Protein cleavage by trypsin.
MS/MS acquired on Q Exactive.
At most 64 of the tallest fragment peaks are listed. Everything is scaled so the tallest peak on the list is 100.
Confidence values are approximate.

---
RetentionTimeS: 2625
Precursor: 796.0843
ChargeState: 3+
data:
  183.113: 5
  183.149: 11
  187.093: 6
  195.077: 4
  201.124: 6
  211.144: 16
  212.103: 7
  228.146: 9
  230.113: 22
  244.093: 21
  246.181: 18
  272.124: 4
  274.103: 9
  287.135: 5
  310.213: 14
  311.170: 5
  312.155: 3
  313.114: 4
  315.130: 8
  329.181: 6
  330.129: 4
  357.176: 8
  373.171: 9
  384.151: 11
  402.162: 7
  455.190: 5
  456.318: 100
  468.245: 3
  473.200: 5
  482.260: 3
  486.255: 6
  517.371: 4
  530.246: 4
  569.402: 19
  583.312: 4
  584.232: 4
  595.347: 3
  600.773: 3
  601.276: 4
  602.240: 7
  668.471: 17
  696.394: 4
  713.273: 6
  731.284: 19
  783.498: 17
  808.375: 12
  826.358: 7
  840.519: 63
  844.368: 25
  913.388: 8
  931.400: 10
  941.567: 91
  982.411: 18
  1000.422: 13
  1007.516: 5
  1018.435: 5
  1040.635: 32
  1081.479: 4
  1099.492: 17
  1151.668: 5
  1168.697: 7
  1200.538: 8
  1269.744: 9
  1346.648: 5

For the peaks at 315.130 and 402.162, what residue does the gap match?
The gap amounts to 87.032; the matching residue is serine (S) at residue mass 87.032.

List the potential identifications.
* AGDASAEELSSVTQVTGDVLPIVK	firm

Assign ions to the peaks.
y(4)+ 456.32 | y(9)+ 941.57 | y(8)+ 840.52 | y(10)+ 1040.64 | b(9)+ 844.37 | internal TQ 230.11 | b(3)+ 244.09 | b(8)+ 731.28 | y(5)+ 569.40 | y(2)+ 246.18 | y(6)+ 668.47 | y(7)+ 783.50 | b(12)-H2O+ 1099.49 | internal LP 211.14 | internal VLP 310.21 | b(11)-H2O+ 1000.42 | internal LP-CO 183.15 | b(5)-H2O+ 384.15 | b(10)+ 931.40 | internal DAS 274.10 | internal VTGD 373.17 | y(12)+ 1269.74 | b(4)+ 315.13 | b(13)-H2O+ 1200.54 | b(10)-H2O+ 913.39 | b(7)+ 602.24 | b(9)-H2O+ 826.36 | b(5)+ 402.16 | internal TQ-H2O 212.10 | y(11)+ 1168.70 | internal LS 201.12 | b(8)-H2O+ 713.27 | internal VTQ 329.18 | b(6)+ 473.20 | internal LS-H2O 183.11 | b(6)-H2O+ 455.19 | y(11)-NH3+ 1151.67 | internal VTQ-H2O 311.17 | a(4)+ 287.14 | b(11)+ 1018.44 | internal GDV 272.12 | b(7)-H2O+ 584.23 | internal AEE 330.13

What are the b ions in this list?
b3, b4, b5, b6, b7, b8, b9, b10 and b11.

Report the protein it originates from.
60S ribosomal protein L13 (LOC112290386, A0A7I4AIT0, Physcomitrium patens), residues 148 to 171.

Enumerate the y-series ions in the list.
y2, y4, y5, y6, y7, y8, y9, y10, y11 and y12.

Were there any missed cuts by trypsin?
Count: 0.